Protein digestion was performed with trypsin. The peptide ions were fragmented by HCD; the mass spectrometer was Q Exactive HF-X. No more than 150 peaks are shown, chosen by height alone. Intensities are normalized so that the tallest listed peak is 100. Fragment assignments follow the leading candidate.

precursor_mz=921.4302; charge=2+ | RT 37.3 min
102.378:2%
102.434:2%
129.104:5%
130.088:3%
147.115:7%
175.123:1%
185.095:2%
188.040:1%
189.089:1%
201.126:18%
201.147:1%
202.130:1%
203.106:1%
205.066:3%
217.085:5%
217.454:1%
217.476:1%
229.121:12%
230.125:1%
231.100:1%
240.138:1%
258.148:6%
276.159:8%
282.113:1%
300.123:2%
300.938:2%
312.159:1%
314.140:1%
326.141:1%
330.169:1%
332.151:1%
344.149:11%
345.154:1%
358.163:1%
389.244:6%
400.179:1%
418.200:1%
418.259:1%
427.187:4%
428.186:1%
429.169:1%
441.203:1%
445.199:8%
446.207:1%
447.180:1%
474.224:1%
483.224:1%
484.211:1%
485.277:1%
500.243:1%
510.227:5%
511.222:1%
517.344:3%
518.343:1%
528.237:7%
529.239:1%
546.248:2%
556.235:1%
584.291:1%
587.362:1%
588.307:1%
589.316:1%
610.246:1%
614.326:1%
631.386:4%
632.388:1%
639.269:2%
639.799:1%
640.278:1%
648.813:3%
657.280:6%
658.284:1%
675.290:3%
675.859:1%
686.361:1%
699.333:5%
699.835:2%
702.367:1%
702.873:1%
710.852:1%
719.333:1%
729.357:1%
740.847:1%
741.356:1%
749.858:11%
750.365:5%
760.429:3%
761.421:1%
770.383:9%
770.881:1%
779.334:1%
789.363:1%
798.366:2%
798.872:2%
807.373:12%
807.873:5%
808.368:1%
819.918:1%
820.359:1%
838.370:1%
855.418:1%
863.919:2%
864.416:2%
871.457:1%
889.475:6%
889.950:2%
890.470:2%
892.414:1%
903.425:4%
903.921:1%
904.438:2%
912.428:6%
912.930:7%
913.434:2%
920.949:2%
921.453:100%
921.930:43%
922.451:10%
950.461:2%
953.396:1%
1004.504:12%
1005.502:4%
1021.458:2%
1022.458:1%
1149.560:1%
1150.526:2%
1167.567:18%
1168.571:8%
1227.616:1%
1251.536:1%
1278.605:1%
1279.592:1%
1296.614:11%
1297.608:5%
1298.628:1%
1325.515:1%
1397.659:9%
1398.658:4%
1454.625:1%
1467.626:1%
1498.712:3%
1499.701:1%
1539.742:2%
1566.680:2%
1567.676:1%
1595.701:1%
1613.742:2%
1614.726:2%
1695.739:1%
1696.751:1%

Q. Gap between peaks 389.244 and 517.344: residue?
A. It works out to 128.100, which fits lysine (K) (residue mass 128.095).

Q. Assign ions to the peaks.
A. 147.115 (y1), 276.159 (y2), 389.244 (y3), 517.344 (y4), 631.386 (y5), 760.429 (y6), 889.475 (y7), 1004.504 (y8), 1167.567 (y9), 584.291 (y9^2), 1296.614 (y10), 648.813 (y10^2), 1397.659 (y11), 699.333 (y11^2), 1498.712 (y12), 749.858 (y12^2), 1613.742 (y13), 807.373 (y13^2), 863.919 (y14^2), 229.121 (b2), 344.149 (b3), 445.199 (b4), 546.248 (b5), 675.290 (b6), 953.396 (b8), 1325.515 (b11), 1695.739 (b14), 129.104 (y1-H2O), 130.088 (y1-NH3), 258.148 (y2-H2O), 871.457 (y7-H2O), 1149.560 (y9-H2O), 1278.605 (y10-H2O), 1279.592 (y10-NH3), 639.799 (y10-H2O^2), 740.847 (y12-H2O^2), 798.366 (y13-H2O^2), 326.141 (b3-H2O), 427.187 (b4-H2O), 528.237 (b5-H2O), 657.280 (b6-H2O), 201.126 (a2), 912.428 (precursor-H2O^2), 185.095 (internal TT-H2O), 189.089 (internal DT-CO), 203.106 (internal TT), 217.085 (internal DT), 231.100 (internal TE), 312.159 (internal LDT-H2O), 314.140 (internal TTE-H2O), 330.169 (internal LDT), 332.151 (internal TTE), 447.180 (internal DTTE), 485.277 (internal ENKI), 202.130 (a2 13C), 230.125 (b2 13C), 345.154 (b3 13C), 428.186 (b4-H2O 13C), 518.343 (y4 13C), 529.239 (b5-H2O 13C), 632.388 (y5 13C), 658.284 (b6-H2O 13C), 699.835 (y11^2 13C), 750.365 (y12^2 13C), 798.872 (y13-H2O^2 13C), 807.873 (y13^2 13C), 808.368 (y13^2 13C2), 864.416 (y14^2 13C), 912.930 (precursor-H2O^2 13C), 913.434 (precursor-H2O^2 13C2), 1005.502 (y8 13C), 1168.571 (y9 13C), 1297.608 (y10 13C), 1398.658 (y11 13C), 1696.751 (b14 13C)

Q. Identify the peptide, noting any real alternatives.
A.
1. DLDTTEYDEENKIEK (99%)

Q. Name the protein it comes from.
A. DNA polymerase I (polA, A0AAW9K2K1, Carnobacterium maltaromaticum), residues 290 to 304.